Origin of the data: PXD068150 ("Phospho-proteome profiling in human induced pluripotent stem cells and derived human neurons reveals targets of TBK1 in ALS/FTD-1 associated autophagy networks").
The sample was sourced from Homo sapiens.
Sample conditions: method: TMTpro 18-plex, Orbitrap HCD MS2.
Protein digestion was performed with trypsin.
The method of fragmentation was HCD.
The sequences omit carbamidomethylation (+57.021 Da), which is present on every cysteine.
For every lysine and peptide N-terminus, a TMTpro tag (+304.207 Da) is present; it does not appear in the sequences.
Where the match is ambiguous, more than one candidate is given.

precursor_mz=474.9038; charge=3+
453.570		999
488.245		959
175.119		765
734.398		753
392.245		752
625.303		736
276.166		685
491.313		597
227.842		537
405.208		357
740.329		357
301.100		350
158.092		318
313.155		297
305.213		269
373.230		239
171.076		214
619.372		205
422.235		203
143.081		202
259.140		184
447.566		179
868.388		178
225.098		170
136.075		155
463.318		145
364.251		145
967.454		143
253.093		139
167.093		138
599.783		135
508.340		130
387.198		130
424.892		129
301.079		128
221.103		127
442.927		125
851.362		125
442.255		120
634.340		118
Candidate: SVQDHM[Oxidation]ETR
Reliability: near certain, 98%
Alternative assignments: none found
Modified residues: oxidation on M6; Calculated monoisotopic mass: 1421.6894 Da; Matched intensity: 69%; Backbone bonds with an ion: 7 of 8; Source protein: Tyrosine-protein kinase BAZ1B (BAZ1B, Q9UIG0); Neutral mass: 1421.690 Da; Order not shown by the fragments: H5-M6
What each peak is: 158.09 [y1-NH3], 175.12 [y1], 259.14 [y2-NH3], 276.17 [y2], 305.21 [whole tag], 364.25 [a1], 387.20 [y3-H2O], 392.25 [b1], 405.21 [y3], 453.57 [parent-CH4SO 3+], 463.32 [a2], 488.25 [y4-CH4SO], 491.31 [b2], 619.37 [b3], 625.30 [y5-CH4SO], 734.40 [b4], 740.33 [y6-CH4SO], 868.39 [y7-CH4SO], 967.45 [y8-CH4SO]